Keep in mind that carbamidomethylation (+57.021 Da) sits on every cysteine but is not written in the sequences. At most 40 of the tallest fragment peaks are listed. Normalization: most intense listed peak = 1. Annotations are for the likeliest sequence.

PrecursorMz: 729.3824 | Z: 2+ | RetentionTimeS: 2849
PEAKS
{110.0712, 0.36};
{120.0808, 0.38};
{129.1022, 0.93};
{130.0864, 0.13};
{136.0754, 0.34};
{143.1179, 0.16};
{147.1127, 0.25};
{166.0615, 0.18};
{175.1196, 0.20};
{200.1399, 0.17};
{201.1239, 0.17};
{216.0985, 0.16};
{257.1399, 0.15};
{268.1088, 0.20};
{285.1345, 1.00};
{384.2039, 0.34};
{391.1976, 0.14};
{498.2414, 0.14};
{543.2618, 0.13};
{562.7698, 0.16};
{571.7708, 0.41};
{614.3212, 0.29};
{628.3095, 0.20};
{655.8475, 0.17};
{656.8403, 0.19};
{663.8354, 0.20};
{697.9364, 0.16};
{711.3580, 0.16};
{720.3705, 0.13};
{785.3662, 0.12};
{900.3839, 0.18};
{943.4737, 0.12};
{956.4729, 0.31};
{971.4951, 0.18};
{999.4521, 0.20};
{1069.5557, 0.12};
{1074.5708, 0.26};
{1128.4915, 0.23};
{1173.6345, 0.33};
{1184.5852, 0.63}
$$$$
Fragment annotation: 110.0712 is imm. H; 120.0808 is imm. F; 136.0754 is imm. Y; 201.1239 is internal LS; 257.1399 is a2; 285.1345 is b2; 384.2039 is b3; 498.2414 is b4; 543.2618 is b9++; 562.7698 is b10-H2O++; 571.7708 is b10++; 628.3095 is b11++; 655.8475 is y12++; 663.8354 is b12++; 720.3705 is precursor-H2O++; 1074.5708 is y10; 1173.6345 is y11
ID: FHVNLSYHSGIAL
P(correct): 99%
Lower-ranked matches: none in contention
Modifications: none; Formula: C68H100N18O18; Theoretical neutral mass: 1456.7463 Da; Backbone bonds with an ion: 8 of 12; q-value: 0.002; Measured neutral mass: 1456.750 Da

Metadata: Sample: Scophthalmus maximus. Sample conditions: material: liver lipid droplets; time: 48 hours post-injection; treatment: PBS injection (control). For digestion, trypsin was used. Spectra were recorded on Q Exactive HF using HCD fragmentation.